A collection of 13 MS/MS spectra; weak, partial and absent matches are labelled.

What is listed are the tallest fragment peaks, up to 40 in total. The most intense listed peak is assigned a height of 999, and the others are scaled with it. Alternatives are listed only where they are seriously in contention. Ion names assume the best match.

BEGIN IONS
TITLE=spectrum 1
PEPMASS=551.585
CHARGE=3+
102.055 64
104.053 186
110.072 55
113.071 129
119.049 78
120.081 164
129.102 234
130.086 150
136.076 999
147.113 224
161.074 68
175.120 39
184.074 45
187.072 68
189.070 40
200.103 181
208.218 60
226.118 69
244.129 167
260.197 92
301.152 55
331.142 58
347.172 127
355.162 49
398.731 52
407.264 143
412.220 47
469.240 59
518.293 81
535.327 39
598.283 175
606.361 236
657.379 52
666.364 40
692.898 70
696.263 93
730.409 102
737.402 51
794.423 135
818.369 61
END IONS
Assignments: 147.113 = y1+ +K, 260.197 = y2+ +L, 407.264 = y3+ +F, 535.327 = y4+ +Q, 606.361 = y5+ +A, 737.402 = y6+ +M, 794.423 = y7+ +G, 244.129 = b2+ +KD, 696.263 = b6+, 129.102 = y1-H2O+, 130.086 = y1-NH3+, 518.293 = y4-NH3+, 226.118 = b2-H2O+, 412.220 = b4-H3PO4+, 469.240 = b5-H3PO4+, 598.283 = b6-H3PO4+, 818.369 = b8-H3PO4+, 161.074 = internal GM-CO, 187.072 = internal GE, 189.070 = internal GM, 200.103 = internal AQ, 331.142 = internal MAQ, 347.172 = internal AQF, 102.055 = E immonium, 104.053 = M immonium, 120.081 = F immonium, 136.076 = Y immonium
Best candidate: KDS(ph)VGEYGMAQFLK (confident, 99%)
Mods: phosphorylation on S3; Theoretical neutral mass: 1651.7317 Da; Precursor neutral mass: 1651.733 Da; Order not shown by the fragments: K1-D2, S3-E6

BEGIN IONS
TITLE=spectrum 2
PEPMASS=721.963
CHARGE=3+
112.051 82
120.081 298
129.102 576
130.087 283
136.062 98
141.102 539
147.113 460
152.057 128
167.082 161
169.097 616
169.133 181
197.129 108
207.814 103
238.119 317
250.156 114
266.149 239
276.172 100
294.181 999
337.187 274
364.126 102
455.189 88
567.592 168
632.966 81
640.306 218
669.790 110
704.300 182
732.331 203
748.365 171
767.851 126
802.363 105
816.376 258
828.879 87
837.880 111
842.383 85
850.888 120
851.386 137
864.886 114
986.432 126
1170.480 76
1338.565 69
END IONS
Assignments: 147.113 = y1+ +K, 294.181 = y2+ +F, 748.365 = y8+, 640.306 = y14++, 169.097 = b2+ +AP, 129.102 = y1-H2O+, 130.087 = y1-NH3+, 276.172 = y2-H2O+, 732.331 = y16-H3PO4++, 767.851 = y17-H3PO4++, 816.376 = y18-H3PO4++, 250.156 = b3-H2O+, 337.187 = b4-H3PO4+, 141.102 = a2+, 169.133 = internal PV-CO, 197.129 = internal PV, 364.126 = internal PVS(ph), 455.189 = internal PGAGGD, 120.081 = F immonium
Best candidate: APVS(ph)PAS(ph)DGGSSSRPGAGGDFK (fairly confident, 85%)
Mods: phosphorylation on S4 and phosphorylation on S7; Theoretical neutral mass: 2162.8671 Da; Precursor neutral mass: 2162.867 Da; Order not shown by the fragments: A1-P2, V3-D8, G9-R14, P15-D20

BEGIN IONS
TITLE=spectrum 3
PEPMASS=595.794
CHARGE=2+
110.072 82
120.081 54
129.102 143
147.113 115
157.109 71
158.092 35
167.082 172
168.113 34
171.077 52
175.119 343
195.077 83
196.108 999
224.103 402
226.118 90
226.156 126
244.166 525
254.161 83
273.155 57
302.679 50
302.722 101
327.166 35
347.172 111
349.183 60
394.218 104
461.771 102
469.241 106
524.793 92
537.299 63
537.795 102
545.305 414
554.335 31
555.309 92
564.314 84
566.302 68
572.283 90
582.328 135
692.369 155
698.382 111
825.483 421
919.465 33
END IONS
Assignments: 147.113 = y1+ +K, 244.166 = y2+ +P, 825.483 = y8+, 461.771 = y9++ +P, 129.102 = y1-H2O+, 226.156 = y2-H2O+, 171.077 = b2-H3PO4+, 327.166 = internal PQT, 469.241 = internal PQTAA, 582.328 = internal PQTAAL
Best candidate: TS(ph)PPQTAALPK (leaning, 70%); alternatively T(ph)SPPQTAALPK (doubtful, 20%)
Precursor neutral mass: 1189.573 Da

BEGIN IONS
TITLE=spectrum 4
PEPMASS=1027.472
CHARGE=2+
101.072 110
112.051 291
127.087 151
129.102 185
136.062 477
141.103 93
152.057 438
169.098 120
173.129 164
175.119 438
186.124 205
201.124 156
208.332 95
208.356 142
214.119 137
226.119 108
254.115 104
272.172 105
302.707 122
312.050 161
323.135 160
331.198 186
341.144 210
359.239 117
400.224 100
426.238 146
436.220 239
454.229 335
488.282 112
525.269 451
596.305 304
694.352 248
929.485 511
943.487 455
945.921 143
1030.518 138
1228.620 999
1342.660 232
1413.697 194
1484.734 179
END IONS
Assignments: 175.119 = y1+ +R, 359.239 = y3+ +AI, 488.282 = y4+ +E, 943.487 = y8+, 1030.518 = y9+ +S, 1228.620 = y11+ +PT, 1342.660 = y12+ +N, 1413.697 = y13+ +A, 1484.734 = y14+ +A, 101.072 = Q immonium
Best candidate: TSTS(ph)IAANPTSPQTEEAIR (tentative, 40%); alternatively TS(ph)TSIAANPTSPQTEEAIR (doubtful, 20%); alternatively T(ph)STSIAANPTSPQTEEAIR (doubtful, 20%); alternatively TST(ph)SIAANPTSPQTEEAIR (doubtful, 20%)
Precursor neutral mass: 2052.929 Da

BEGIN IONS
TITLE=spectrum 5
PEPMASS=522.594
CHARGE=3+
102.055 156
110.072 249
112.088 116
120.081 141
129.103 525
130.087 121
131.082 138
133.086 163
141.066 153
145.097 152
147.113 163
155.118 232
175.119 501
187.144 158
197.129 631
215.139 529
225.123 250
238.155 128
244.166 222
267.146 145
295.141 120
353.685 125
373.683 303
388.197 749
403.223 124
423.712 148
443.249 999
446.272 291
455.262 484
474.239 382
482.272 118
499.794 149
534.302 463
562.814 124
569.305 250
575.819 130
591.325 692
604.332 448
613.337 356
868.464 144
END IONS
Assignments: 175.119 = y1+ +R, 446.272 = y4+ +SIA, 443.249 = y8++, 499.794 = y9++ +I, 868.464 = y8-NH3+, 534.302 = y10-H3PO4++, 613.337 = y12-H3PO4++, 225.123 = b2-H2O+, 102.055 = a1+, 215.139 = a2+, 112.088 = R-NH3 immonium
Best candidate: ELGTS(ph)IPRADSIAR (fairly confident, 85%)
Mods: phosphorylation on S5; Theoretical neutral mass: 1564.7610 Da; Precursor neutral mass: 1564.760 Da; Order not shown by the fragments: E1-S5, P7-D10, S11-A13

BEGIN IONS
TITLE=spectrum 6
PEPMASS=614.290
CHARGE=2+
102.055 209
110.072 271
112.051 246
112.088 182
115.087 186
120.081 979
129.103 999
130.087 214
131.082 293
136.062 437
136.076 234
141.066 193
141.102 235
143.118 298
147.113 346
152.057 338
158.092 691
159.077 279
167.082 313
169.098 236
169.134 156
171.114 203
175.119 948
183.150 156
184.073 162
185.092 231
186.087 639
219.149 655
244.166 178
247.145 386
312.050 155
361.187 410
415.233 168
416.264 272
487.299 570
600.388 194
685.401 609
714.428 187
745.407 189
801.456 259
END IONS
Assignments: 175.119 = y1+ +R, 416.264 = y4+ +AAV, 487.299 = y5+ +A, 600.388 = y6+ +L, 714.428 = y7+ +N, 801.456 = y8+ +S, 159.077 = b2+ +SA, 158.092 = y1-NH3+, 141.066 = b2-H2O+, 131.082 = a2+, 112.088 = R-NH3 immonium
Best candidate: SAS(ph)TSNLAAAVR (tentative, 50%); alternatively SAST(ph)SNLAAAVR (tentative, 40%); alternatively S(ph)ASTSNLAAAVR (doubtful, 10%)
Precursor neutral mass: 1226.565 Da

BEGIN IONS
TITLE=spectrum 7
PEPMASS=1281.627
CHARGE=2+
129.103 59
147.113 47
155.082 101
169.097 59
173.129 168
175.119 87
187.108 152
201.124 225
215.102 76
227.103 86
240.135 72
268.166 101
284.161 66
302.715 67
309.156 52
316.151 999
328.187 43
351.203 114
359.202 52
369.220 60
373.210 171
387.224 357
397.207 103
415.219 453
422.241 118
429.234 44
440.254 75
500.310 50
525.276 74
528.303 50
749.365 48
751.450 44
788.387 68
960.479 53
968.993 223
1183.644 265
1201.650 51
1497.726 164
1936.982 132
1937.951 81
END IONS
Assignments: 147.113 = y1+ +K, 373.210 = y3+ +PE, 788.387 = y7+, 201.124 = b2+ +SL, 316.151 = b3+ +D, 415.219 = b4+ +V, 528.303 = b5+ +I, 129.103 = y1-H2O+, 1497.726 = y15-H3PO4+, 749.365 = y15-H3PO4++, 1936.982 = y20-H3PO4+, 968.993 = y20-H3PO4++, 397.207 = b4-H2O+, 173.129 = a2+, 387.224 = a4+, 500.310 = a5+, 155.082 = internal PG, 169.097 = internal AP, 187.108 = internal DV-CO, 215.102 = internal DV, 227.103 = internal PE, 268.166 = internal IPG, 328.187 = internal LDV, 440.254 = internal PGLTA
Best candidate: SLDVIPGLTAPNSTAGS(ph)ISGRDPEK (tentative, 60%); alternatively SLDVIPGLTAPNST(ph)AGSISGRDPEK (doubtful, 15%); alternatively SLDVIPGLTAPNS(ph)TAGSISGRDPEK (doubtful, 10%); alternatively SLDVIPGLTAPNSTAGSIS(ph)GRDPEK (doubtful, 5%)
Precursor neutral mass: 2561.239 Da

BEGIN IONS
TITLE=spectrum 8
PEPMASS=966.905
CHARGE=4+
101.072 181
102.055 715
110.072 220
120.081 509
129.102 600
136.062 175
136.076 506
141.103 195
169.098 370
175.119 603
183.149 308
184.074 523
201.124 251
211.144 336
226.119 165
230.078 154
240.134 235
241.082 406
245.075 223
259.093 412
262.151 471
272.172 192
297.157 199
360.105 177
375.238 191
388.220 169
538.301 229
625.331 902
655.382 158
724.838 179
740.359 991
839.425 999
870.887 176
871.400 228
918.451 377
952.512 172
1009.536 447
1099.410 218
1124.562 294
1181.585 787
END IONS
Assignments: 175.119 = y1+ +R, 262.151 = y2+ +S, 375.238 = y3+ +I, 538.301 = y4+ +Y, 625.331 = y5+ +S, 740.359 = y6+ +D, 839.425 = y7+ +V, 952.512 = y8+ +L, 1009.536 = y9+ +G, 1124.562 = y10+ +D, 1181.585 = y11+ +G, 388.220 = b4+, 655.382 = b7+ +PAV, 724.838 = b14-H3PO4++, 870.887 = b16-H3PO4++, 141.103 = internal AP-CO, 169.098 = internal AP, 201.124 = internal IS, 230.078 = internal GDG, 240.134 = internal APA, 241.082 = internal EE-H2O, 245.075 = internal ED, 259.093 = internal EE, 360.105 = internal EDD, 102.055 = E immonium, 110.072 = H immonium, 136.076 = Y immonium
Best candidate: KTSAPAVVDDHES(ph)EYEEDDEEEVGDGLVDSYISR (fairly confident, 85%)
Mods: phosphorylation on S13; Theoretical neutral mass: 3863.6058 Da; Precursor neutral mass: 3863.591 Da; Order not shown by the fragments: K1-A4, P5-V7, V8-V23

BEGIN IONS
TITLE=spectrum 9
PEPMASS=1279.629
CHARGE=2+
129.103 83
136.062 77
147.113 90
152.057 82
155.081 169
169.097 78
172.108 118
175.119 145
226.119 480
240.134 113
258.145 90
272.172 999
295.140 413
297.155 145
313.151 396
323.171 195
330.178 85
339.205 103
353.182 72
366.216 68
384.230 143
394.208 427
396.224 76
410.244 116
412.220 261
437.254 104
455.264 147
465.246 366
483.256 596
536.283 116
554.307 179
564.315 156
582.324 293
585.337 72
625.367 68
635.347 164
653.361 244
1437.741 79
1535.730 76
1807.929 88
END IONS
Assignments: 175.119 = y1+ +R, 272.172 = y2+ +P, 155.081 = b2+ +PG, 226.119 = b3+ +A, 313.151 = b4+ +S, 412.220 = b5+ +V, 483.256 = b6+ +A, 582.324 = b7+ +V, 653.361 = b8+ +A, 1437.741 = y15-H3PO4+, 1807.929 = y19-H3PO4+, 295.140 = b4-H2O+, 394.208 = b5-H2O+, 465.246 = b6-H2O+, 564.315 = b7-H2O+, 635.347 = b8-H2O+, 455.264 = a6+, 625.367 = a8+, 169.097 = internal AP, 240.134 = internal APA, 258.145 = internal ASV, 339.205 = internal AVAP
Best candidate: PGASVAVAPTTAPATTTPAPTSAST(ph)PR (tentative, 50%); alternatively PGASVAVAPTTAPATTTPAPTS(ph)ASTPR (doubtful, 10%); alternatively PGASVAVAPTTAPATTT(ph)PAPTSASTPR (doubtful, 10%); alternatively PGASVAVAPTTAPATTTPAPTSAS(ph)TPR (doubtful, 5%)
Precursor neutral mass: 2557.243 Da

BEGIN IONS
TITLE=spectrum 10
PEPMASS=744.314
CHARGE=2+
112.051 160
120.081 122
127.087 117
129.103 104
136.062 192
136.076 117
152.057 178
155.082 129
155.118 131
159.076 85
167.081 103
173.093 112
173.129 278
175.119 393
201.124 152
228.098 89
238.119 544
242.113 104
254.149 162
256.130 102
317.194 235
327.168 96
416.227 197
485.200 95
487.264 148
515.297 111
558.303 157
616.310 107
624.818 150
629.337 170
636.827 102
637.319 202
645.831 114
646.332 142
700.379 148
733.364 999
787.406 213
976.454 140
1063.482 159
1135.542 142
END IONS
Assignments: 175.119 = y1+ +R, 317.194 = y3+ +AA, 733.364 = y7+, 976.454 = y10+ +GAD, 1063.482 = y11+ +S, 173.093 = b2+ +AT, 155.082 = b2-H2O+, 256.130 = b3-H3PO4+, 327.168 = b4-H3PO4+, 120.081 = F immonium
Best candidate: ATT(ph)ASGADPFGDAAR (fairly confident, 85%); alternatively AT(ph)TASGADPFGDAAR (doubtful, 10%)
Mods: phosphorylation on T3; Theoretical neutral mass: 1486.6090 Da; Precursor neutral mass: 1486.613 Da; Order not shown by the fragments: A1-T2, T3-A4, G6-D8, P9-D12

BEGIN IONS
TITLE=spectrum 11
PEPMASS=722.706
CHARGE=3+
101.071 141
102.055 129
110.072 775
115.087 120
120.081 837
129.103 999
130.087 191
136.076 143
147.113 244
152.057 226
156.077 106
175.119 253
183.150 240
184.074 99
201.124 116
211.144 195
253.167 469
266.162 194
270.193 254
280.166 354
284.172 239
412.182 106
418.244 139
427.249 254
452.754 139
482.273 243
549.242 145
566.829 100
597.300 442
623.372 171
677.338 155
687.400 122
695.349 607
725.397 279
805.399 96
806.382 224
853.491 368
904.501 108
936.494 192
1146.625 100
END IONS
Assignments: 147.113 = y1+ +K, 284.172 = y2+ +H, 695.349 = y6+, 936.494 = y8+ +LQ, 1146.625 = y10+ +PL, 270.193 = b2+ +IR, 482.273 = b4+ +PD, 597.300 = b5+ +D, 725.397 = b6+ +K, 853.491 = b7+ +K, 427.249 = b7++, 129.103 = y1-H2O+, 130.087 = y1-NH3+, 266.162 = y2-H2O+, 677.338 = y6-H2O+, 805.399 = y7-H2O+, 806.382 = y7-NH3+, 253.167 = b2-NH3+, 175.119 = b3-H2O++, 418.244 = b7-H2O++, 566.829 = b10-H3PO4++, 623.372 = b11-H3PO4++, 687.400 = b12-H3PO4++, 183.150 = internal PL-CO, 211.144 = internal PL, 412.182 = internal PANE, 549.242 = internal PANEH, 101.071 = Q immonium, 102.055 = E immonium, 110.072 = H immonium
Best candidate: IRPDDKKS(ph)PLLQPANEHK (confident, 99%)
Mods: phosphorylation on S8; Theoretical neutral mass: 2165.0994 Da; Precursor neutral mass: 2165.096 Da; Order not shown by the fragments: I1-R2, P3-D4, P9-L10, L11-Q12, P13-E16

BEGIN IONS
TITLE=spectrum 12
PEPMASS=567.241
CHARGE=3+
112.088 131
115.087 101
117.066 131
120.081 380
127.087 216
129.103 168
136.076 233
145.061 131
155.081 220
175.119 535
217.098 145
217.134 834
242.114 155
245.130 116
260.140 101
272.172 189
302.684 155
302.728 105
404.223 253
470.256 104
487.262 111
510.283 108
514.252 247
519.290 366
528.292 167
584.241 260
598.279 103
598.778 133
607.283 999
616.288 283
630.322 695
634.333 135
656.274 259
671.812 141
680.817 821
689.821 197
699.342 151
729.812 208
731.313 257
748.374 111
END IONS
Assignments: 175.119 = y1+ +R, 404.223 = y3+ +TQ, 630.322 = y5+ +PE, 656.274 = y11++, 729.812 = y12++ +F, 145.061 = b2+ +SG, 242.114 = b3+ +P, 699.342 = y6-H3PO4+, 514.252 = y9-H3PO4++, 607.283 = y11-H3PO4++, 680.817 = y12-H3PO4++, 117.066 = a2+, 127.087 = internal GP-CO, 155.081 = internal GP, 217.134 = internal PF-CO, 245.130 = internal PF, 112.088 = R-NH3 immonium, 120.081 = F immonium
Best candidate: SGPFGEGRDS(ph)PETQR (confident, 99%)
Mods: phosphorylation on S10; Theoretical neutral mass: 1698.6999 Da; Precursor neutral mass: 1698.701 Da; Order not shown by the fragments: S1-G2, G5-S10, P11-E12, T13-Q14

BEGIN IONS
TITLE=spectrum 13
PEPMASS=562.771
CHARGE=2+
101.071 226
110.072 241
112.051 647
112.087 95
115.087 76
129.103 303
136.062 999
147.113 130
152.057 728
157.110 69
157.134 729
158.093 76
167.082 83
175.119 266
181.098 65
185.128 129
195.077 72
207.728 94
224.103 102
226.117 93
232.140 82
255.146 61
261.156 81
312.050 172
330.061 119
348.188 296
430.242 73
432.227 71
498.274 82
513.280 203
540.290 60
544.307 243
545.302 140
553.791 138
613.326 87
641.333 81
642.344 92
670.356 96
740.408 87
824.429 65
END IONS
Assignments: 147.113 = y1+ +K, 261.156 = y2+ +N, 348.188 = y3+ +S, 544.307 = y5+ +PV, 185.128 = b2+ +AI, 129.103 = y1-H2O+, 613.326 = y6-H3PO4+, 157.134 = a2+, 101.071 = Q immonium
Best candidate: AIQTS(ph)PVSNK (fairly confident, 90%); alternatively AIQT(ph)SPVSNK (doubtful, 10%)
Mods: phosphorylation on S5; Theoretical neutral mass: 1123.5275 Da; Precursor neutral mass: 1123.527 Da; Order not shown by the fragments: A1-I2, Q3-S5, P6-V7

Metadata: The origin of the sample is Neurospora crassa. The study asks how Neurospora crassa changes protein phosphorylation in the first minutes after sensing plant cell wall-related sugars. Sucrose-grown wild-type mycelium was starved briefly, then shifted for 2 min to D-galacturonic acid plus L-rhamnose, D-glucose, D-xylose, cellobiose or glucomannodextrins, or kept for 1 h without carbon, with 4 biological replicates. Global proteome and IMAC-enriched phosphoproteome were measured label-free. Proteins were cut into peptides with trypsin. These spectra were measured on Q Exactive.